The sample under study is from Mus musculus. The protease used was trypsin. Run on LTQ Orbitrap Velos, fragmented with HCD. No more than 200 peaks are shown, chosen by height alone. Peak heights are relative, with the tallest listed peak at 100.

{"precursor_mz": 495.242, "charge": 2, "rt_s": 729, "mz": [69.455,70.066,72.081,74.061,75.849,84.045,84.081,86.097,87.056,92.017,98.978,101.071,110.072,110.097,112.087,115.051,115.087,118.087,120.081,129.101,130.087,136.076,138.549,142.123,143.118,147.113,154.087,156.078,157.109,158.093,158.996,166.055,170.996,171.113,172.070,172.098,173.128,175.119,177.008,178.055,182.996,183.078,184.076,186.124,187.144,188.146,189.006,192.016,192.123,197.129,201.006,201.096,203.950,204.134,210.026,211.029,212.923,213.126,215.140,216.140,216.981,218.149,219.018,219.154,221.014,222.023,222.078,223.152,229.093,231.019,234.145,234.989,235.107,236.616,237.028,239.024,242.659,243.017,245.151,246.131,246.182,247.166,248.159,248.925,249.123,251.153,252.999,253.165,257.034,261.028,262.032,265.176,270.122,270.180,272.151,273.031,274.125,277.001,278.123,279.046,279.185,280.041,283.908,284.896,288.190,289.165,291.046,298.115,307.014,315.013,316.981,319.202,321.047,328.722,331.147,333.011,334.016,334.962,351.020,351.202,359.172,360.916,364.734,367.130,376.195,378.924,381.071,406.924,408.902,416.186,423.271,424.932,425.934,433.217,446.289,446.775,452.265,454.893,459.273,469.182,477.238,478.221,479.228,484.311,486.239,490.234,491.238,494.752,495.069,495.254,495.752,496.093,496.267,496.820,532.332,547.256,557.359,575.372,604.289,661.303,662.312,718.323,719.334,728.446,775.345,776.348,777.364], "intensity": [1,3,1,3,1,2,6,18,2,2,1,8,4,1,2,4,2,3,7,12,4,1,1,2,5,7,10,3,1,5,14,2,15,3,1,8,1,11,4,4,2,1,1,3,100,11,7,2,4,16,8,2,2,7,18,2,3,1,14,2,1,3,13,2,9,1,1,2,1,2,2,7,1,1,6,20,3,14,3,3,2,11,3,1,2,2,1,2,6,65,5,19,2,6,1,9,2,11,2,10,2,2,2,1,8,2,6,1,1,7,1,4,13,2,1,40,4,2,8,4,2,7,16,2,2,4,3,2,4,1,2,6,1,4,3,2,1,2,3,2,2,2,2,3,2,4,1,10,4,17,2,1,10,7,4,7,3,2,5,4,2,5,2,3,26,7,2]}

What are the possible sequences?
TLGGGGGGGSGGR
ID confidence: firm

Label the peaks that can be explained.
74.061: a1
86.097: Imm-L/I
112.087: Imm-R-NH3
157.109: y1-H2O
158.093: y1-NH3
172.070: int. GGG
175.119: y1
187.144: a2
188.146: a2+i
197.129: b2-H2O
215.140: b2
216.140: b2+i
229.093: int. GGGG
236.616: y6-H2O^2
289.165: y3
359.172: y4-NH3
376.195: y4
416.186: y5-NH3
433.217: y5
486.239: p-H2O^2
490.234: y6
491.238: y6+i
547.256: y7
604.289: y8
661.303: y9
662.312: y9+i
718.323: y10
719.334: y10+i
775.345: y11
776.348: y11+i
777.364: y11+2i